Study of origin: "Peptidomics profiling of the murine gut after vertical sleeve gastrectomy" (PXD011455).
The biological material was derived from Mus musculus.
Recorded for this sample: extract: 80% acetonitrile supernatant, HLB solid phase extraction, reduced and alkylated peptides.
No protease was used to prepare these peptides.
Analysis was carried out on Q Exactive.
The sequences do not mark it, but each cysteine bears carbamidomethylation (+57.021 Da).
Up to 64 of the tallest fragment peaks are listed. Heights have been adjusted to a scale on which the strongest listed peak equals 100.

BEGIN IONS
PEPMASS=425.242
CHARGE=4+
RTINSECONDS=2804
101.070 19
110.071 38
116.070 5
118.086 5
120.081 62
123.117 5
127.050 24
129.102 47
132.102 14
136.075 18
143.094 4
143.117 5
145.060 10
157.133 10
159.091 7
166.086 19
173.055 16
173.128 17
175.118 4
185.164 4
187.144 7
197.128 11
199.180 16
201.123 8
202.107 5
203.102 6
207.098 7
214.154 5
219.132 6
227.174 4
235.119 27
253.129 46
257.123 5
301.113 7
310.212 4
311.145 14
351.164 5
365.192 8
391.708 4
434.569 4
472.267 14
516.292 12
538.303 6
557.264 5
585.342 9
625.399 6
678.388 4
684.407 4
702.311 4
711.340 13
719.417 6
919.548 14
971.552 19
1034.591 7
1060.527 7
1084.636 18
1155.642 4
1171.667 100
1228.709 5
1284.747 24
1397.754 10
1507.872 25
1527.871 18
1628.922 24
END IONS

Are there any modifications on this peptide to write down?
Negative.

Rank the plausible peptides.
{"GDQLLSLNRIVVHPH": "99%"}

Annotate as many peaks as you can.
y10 = 1171.667 | y2 = 253.129 | immonium H = 110.071 | y2-H2O = 235.119 | y13-H2O = 1507.872 | y11 = 1284.747 | y8 = 971.552 | immonium Q = 101.070 | y9 = 1084.636 | b2 = 173.055 | a2 = 145.060 | b3 = 301.113

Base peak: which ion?
Ion: y10. m/z: 1171.667. Corresponds to the last 10 residues (SLNRIVVHPH), charge 1+.

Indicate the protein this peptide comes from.
Tryptase beta-2 (Tpsb2, P21845), residues 99 to 113.

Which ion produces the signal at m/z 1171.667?
The ion y10 gives the peak at m/z 1171.667; it corresponds to the last 10 residues (SLNRIVVHPH), charge 1+.

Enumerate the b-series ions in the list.
b2 and b3.